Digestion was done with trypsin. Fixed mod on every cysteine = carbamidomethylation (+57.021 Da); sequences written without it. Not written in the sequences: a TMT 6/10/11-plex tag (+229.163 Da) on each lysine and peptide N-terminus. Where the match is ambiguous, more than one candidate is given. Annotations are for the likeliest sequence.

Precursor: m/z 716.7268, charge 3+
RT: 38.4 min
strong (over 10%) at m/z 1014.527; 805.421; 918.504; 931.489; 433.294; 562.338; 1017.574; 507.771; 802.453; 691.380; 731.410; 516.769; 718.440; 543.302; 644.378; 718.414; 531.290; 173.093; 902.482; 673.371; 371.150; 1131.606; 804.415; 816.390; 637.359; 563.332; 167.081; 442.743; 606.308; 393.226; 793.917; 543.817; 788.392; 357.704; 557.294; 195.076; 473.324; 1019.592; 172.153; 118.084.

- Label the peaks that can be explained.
  y2 +GK = 433.294, y3 +E = 562.338, y4 +E = 691.380, y5 +N = 805.421, y6 +L = 918.504, y7 +V = 1017.574, b3 +AET = 531.290, b4 +I = 644.378, b5 +S = 731.410, b6 +A = 802.453, b7 +E = 931.489, b9 +TV = 1131.606, y4-H2O = 673.371, y5-NH3 = 788.392, b8-H2O = 1014.527

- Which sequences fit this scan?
  AETISAETVVLNEEGK
Confidence: very strong